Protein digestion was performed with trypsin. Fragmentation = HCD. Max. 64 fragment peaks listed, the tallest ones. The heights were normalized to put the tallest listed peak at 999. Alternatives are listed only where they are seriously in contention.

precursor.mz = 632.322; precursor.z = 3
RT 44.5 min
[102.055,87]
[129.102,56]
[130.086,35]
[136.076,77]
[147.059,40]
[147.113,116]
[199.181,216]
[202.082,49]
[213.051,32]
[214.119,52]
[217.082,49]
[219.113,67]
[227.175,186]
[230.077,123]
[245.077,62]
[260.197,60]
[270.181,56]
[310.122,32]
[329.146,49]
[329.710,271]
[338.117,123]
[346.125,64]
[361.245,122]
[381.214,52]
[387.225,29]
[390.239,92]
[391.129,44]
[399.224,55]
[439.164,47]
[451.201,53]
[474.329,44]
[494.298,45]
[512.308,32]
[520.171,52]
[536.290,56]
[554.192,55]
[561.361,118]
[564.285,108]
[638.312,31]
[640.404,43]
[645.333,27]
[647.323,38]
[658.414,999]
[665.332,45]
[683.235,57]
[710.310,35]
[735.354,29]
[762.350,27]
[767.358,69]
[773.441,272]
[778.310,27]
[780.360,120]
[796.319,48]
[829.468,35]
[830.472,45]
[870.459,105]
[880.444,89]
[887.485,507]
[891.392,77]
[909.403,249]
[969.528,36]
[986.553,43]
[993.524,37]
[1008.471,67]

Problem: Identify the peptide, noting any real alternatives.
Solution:
  [Carbamyl]-ILYMTDEVNDPSLTIK (confident)

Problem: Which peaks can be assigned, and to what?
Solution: 658.414 is y6; 887.485 is y8; 773.441 is y7; 329.710 is y6^2; 909.403 is b7; 230.077 is internal ND; 361.245 is y3; 780.360 is b6; 561.361 is y5; 147.113 is y1; 564.285 is b4; 870.459 is y8-17; 102.055 is immonium E; 891.392 is b7-18; 136.076 is immonium Y; 1008.471 is b8; 346.125 is internal TDE; 245.077 is internal DE; 260.197 is y2; 536.290 is a4; 270.181 is b2; 129.102 is a1; 399.224 is internal PSLT; 214.119 is internal VN; 329.146 is internal VND; 202.082 is internal ND-28; 217.082 is internal TD; 665.332 is b5; 474.329 is y4; 640.404 is y6-18; 986.553 is y9; 647.323 is b5-18; 969.528 is y9-17; 130.086 is y1-17; 512.308 is internal PSLTI; 387.225 is y7^2; 762.350 is b6-18

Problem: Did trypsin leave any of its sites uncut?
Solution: Zero missed sites.